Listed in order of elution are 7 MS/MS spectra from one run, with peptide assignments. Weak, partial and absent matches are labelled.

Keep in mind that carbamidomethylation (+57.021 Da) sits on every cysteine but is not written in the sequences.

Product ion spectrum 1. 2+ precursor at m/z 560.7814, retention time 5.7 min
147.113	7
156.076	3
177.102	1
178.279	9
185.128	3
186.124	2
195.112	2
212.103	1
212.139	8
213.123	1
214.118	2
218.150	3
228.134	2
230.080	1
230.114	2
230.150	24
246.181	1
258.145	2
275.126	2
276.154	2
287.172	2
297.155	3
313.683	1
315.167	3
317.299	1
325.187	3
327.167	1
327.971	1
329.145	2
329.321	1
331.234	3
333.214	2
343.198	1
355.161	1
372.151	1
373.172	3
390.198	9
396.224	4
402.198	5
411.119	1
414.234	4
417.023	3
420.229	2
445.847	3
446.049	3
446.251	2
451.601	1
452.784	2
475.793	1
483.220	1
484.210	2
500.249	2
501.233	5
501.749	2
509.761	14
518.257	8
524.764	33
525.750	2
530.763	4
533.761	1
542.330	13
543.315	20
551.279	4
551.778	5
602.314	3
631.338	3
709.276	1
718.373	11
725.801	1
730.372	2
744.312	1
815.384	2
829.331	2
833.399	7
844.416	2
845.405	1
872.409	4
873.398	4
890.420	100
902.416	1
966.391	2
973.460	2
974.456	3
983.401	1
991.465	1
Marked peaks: 147.11: y1, 276.15: y2, 390.20: y3, 518.26: y4, 631.34: y5, 718.37: y6, 833.40: y7, 890.42: y8, 509.76: y9²⁺, 230.15: b2, 287.17: b3, 402.20: b4, 602.31: b6, 730.37: b7, 844.42: b8, 973.46: b9, 258.15: y2-H2O, 373.17: y3-NH3, 500.25: y4-H2O, 501.23: y4-NH3, 815.38: y7-H2O, 872.41: y8-H2O, 873.40: y8-NH3, 212.14: b2-H2O, 213.12: b2-NH3, 551.28: parent-H2O²⁺, 551.78: parent-NH3²⁺, 186.12: internal KG, 372.15: internal QNE, 974.46: b9 M+1
Likeliest peptide: TKGDSIQNEK via the M+1 peak
Confidence in the match: probable
Other contenders: none
Source protein: Breast cancer type 1 susceptibility protein (BRCA1, P38398)
Location: 557-566
Organism: Homo sapiens

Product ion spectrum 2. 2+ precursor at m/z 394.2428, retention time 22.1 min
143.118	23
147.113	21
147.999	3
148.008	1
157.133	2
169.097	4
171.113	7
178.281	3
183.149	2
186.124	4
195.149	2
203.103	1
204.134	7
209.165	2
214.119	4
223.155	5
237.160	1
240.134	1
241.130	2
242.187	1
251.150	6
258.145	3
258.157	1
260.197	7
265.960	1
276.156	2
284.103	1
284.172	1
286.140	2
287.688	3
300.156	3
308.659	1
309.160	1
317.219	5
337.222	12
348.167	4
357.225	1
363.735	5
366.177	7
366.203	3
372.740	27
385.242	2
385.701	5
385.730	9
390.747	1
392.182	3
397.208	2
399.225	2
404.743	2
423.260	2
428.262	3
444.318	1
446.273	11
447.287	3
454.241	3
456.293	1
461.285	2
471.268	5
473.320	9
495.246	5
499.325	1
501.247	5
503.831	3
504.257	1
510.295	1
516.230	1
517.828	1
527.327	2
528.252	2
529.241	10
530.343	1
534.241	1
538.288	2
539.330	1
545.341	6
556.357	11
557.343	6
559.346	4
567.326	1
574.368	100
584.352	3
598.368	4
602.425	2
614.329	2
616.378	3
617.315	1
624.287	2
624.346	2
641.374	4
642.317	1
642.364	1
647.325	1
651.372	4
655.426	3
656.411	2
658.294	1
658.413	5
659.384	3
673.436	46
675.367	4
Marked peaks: 147.11: y1, 204.13: y2, 317.22: y3, 473.32: y4, 574.37: y5, 287.69: y5²⁺, 673.44: y6, 337.22: y6²⁺, 214.12: b2, 471.27: b4, 584.35: b5, 641.37: b6, 456.29: y4-NH3, 556.36: y5-H2O, 557.34: y5-NH3, 655.43: y6-H2O, 656.41: y6-NH3, 454.24: b4-NH3, 567.33: b5-NH3, 624.35: b6-NH3, 186.12: a2, 385.24: parent-H2O²⁺, 385.73: parent-NH3²⁺, 143.12: internal IG-CO, 171.11: internal IG, 258.16: internal TR, 357.23: internal VTR, 428.26: internal TRIG
Likeliest peptide: [Carbamyl]-AVTRIGK
Confidence in the match: probable
Other contenders: none
Source protein: MLX-interacting protein (MLXIP, Q9HAP2)
Location: 908-914
Organism: Homo sapiens

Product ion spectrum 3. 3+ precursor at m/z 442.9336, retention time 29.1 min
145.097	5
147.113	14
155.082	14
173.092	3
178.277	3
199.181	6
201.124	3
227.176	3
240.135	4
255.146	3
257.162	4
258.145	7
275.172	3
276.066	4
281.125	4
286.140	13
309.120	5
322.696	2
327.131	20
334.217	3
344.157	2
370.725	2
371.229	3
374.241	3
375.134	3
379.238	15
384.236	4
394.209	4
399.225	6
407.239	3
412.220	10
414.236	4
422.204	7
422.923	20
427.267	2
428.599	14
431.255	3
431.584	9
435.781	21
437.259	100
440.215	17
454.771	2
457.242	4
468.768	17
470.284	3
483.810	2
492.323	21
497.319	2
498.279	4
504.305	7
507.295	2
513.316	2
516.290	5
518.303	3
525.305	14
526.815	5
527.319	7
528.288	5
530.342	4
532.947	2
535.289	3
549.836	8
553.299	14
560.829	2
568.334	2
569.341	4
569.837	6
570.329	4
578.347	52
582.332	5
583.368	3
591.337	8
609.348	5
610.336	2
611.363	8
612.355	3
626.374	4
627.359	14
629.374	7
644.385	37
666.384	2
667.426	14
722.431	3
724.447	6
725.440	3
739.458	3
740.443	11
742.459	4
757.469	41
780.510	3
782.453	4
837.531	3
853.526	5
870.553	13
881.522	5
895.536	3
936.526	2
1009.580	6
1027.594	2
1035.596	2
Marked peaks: 147.11: y1, 275.17: y2, 374.24: y3, 530.34: y4, 644.39: y5, 322.70: y5²⁺, 757.47: y6, 379.24: y6²⁺, 870.55: y7, 435.78: y7²⁺, 492.32: y8²⁺, 549.84: y9²⁺, 578.35: y10²⁺, 344.16: b3, 457.24: b4, 570.33: b5, 526.82: b9²⁺, 258.15: y2-NH3, 513.32: y4-NH3, 257.16: y4-NH3²⁺, 627.36: y5-NH3, 740.44: y6-NH3, 370.73: y6-NH3²⁺, 853.53: y7-NH3, 427.27: y7-NH3²⁺, 483.81: y8-NH3²⁺, 569.34: y10-H2O²⁺, 569.84: y10-NH3²⁺, 327.13: b3-NH3, 440.22: b4-NH3, 553.30: b5-NH3, 666.38: b6-NH3, 936.53: b8-NH3, 468.77: b8-NH3²⁺, 1035.60: b9-NH3, 518.30: b9-NH3²⁺, 582.33: b10-NH3²⁺, 437.26: parent-NH3³⁺, 199.18: internal LL-CO, 227.18: internal LL, 286.14: internal GDL, 384.24: internal LNR, 399.23: internal GDLL, 497.32: internal LLNR, 498.28: internal NRVQ, 527.32: b9²⁺ M+1
Likeliest peptide: [Carbamyl]-KGDLLLNRVQK
Confidence in the match: probable
Other contenders: none

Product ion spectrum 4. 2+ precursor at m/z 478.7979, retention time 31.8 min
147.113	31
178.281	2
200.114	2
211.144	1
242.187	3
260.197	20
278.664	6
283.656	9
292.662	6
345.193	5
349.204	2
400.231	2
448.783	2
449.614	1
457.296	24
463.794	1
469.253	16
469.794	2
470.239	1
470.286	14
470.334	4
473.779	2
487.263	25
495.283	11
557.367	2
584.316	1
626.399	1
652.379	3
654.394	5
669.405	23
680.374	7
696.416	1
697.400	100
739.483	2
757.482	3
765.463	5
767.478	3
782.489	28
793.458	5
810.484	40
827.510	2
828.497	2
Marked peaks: 147.11: y1, 260.20: y2, 470.33: y4, 557.37: y5, 757.48: y7, 200.11: b1, 400.23: b3, 487.26: b4, 584.32: b5, 292.66: b5²⁺, 697.40: b6, 349.20: b6²⁺, 810.48: b7, 242.19: y2-H2O, 469.25: b4-H2O, 470.24: b4-NH3, 283.66: b5-H2O²⁺, 680.37: b6-NH3, 793.46: b7-NH3, 669.41: a6, 782.49: a7, 469.79: parent-H2O²⁺, 470.29: parent-NH3²⁺, 211.14: internal PL
Likeliest peptide: [Carbamyl]-RSLSPLIK
Confidence in the match: probable
Other contenders: none
Source protein: HAUS augmin-like complex subunit 6 (HAUS6, Q7Z4H7)
Location: 905-912
Organism: Homo sapiens

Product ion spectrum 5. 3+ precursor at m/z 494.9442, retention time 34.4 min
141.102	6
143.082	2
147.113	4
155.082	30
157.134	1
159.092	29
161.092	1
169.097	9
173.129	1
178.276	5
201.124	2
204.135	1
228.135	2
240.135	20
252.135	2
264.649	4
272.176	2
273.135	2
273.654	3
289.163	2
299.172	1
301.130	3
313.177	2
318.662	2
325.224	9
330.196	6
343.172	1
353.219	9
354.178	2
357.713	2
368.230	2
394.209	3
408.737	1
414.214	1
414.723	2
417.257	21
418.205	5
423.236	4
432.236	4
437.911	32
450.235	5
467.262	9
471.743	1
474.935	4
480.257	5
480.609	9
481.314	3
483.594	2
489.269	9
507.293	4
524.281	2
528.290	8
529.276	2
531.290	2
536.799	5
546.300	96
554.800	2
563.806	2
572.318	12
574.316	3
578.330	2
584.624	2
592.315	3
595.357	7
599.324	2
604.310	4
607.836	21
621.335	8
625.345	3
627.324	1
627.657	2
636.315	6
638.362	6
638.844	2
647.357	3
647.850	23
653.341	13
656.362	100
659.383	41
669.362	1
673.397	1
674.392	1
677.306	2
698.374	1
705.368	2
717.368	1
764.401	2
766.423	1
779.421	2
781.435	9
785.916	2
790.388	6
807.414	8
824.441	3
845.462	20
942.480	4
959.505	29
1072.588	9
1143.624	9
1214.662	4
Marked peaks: 147.11: y1, 204.14: y2, 417.26: y4, 546.30: y5, 273.65: y5²⁺, 659.38: y6, 330.20: y6²⁺, 845.46: y7, 423.24: y7²⁺, 959.51: y8, 480.26: y8²⁺, 1072.59: y9, 536.80: y9²⁺, 1143.62: y10, 572.32: y10²⁺, 1214.66: y11, 607.84: y11²⁺, 656.36: y12²⁺, 437.91: y12³⁺, 638.36: b6, 824.44: b7, 528.29: y5-H2O, 529.28: y5-NH3, 264.65: y5-H2O²⁺, 414.72: y7-NH3²⁺, 942.48: y8-NH3, 471.74: y8-NH3²⁺, 563.81: y10-NH3²⁺, 599.32: y11-NH3²⁺, 647.36: y12-H2O²⁺, 647.85: y12-NH3²⁺, 252.14: b2-NH3, 394.21: b4-NH3, 507.29: b5-NH3, 621.34: b6-NH3, 807.41: b7-NH3, 489.27: parent-NH3³⁺, 141.10: internal PA-CO, 143.08: internal AA, 169.10: internal PA, 228.14: internal IN, 240.14: internal PAA, 273.14: internal NW-CO, 299.17: internal AIN, 301.13: internal NW, 343.17: internal EGR, 353.22: internal PAAI, 414.21: internal INW, 467.26: internal PAAIN, 653.34: internal PAAINW, 159.09: immonium W
Likeliest peptide: [Carbamyl]-KPAAINWIEGRGK
Confidence in the match: probable
Other contenders: none

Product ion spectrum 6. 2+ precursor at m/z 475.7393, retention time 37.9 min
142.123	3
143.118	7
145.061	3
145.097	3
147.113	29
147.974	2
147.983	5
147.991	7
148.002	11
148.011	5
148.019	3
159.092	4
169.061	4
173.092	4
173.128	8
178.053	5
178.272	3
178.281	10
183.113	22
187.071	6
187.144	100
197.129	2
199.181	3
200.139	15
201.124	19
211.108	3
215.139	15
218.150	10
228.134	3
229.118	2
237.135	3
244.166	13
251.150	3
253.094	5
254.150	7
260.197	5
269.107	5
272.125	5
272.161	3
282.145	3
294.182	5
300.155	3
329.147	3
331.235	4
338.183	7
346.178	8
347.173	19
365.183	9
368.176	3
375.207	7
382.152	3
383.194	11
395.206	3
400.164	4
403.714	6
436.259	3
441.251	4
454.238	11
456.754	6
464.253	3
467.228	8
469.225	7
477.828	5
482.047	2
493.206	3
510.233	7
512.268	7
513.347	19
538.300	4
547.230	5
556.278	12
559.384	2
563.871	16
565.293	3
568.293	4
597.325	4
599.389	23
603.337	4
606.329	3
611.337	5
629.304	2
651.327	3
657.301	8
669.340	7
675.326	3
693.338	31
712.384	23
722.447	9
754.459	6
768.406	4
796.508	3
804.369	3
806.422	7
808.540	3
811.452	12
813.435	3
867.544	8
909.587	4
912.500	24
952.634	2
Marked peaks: 147.11: y1, 294.18: y2, 441.25: y3, 556.28: y4, 693.34: y5, 347.17: y5²⁺, 806.42: y6, 403.71: y6²⁺, 145.06: b1, 395.21: b3, 510.23: b4, 657.30: b5, 804.37: b6, 675.33: y5-H2O, 629.30: a5, 467.23: parent-NH3²⁺
Likeliest peptide: [Carbamyl]-TIHDFFK
Confidence in the match: probable
Other contenders: none

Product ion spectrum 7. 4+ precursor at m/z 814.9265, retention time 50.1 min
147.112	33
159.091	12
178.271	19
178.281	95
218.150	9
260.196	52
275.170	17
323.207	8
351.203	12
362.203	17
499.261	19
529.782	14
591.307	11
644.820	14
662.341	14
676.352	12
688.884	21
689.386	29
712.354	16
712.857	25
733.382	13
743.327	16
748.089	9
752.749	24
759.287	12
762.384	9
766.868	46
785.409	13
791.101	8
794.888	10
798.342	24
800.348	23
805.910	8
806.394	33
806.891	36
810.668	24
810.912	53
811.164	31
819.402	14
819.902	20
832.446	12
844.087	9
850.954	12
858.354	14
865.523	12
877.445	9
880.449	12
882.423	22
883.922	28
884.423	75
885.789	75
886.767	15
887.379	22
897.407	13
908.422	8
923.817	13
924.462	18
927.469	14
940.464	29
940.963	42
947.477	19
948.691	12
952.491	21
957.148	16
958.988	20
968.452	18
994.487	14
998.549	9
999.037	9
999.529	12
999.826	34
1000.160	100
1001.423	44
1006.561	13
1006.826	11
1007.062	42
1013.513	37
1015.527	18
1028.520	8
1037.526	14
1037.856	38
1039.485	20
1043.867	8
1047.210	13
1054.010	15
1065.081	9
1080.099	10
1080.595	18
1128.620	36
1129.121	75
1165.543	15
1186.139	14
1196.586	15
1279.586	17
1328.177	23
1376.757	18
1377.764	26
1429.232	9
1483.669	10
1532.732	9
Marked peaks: 147.11: y1, 275.17: y2, 865.52: y7, 1376.76: y11, 688.88: y11²⁺, 529.78: b9²⁺, 712.86: b13²⁺, 762.38: b14²⁺, 819.90: b15²⁺, 884.42: b16²⁺, 940.96: b17²⁺, 1054.01: b19²⁺, 1196.59: b21²⁺, 957.15: b25³⁺, 1037.53: b27³⁺, 810.67: parent-NH3⁴⁺, 159.09: immonium W, 689.39: y11²⁺ M+1, 810.91: parent-NH3⁴⁺ M+1, 811.16: parent-NH3⁴⁺ M+2, 1037.86: b27³⁺ M+1, 1377.76: y11 M+1
Likeliest peptide: RGPGQ[Deamidated]ERLYPPGDVDEIPEWVHQLVIQK
Confidence in the match: favoured
Other contenders: none

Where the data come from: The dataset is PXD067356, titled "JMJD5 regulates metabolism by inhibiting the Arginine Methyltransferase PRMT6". Species in the dataset: Homo sapiens and Mus musculus. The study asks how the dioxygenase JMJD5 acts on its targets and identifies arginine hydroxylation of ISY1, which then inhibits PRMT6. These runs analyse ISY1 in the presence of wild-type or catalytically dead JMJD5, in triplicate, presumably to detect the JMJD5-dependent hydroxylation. PAC digest on HILIC beads (KingFisher) with trypsin; nanoLC on 25 cm Aurora C18 column, 70 min gradient; Orbitrap Fusion Lumos, DIA mode (45 windows). Conditions of this sample: genotype: JMJD5 wild type. Proteins were cut into peptides with trypsin. Peptides were fragmented with HCD and the spectra were recorded on Orbitrap Fusion Lumos.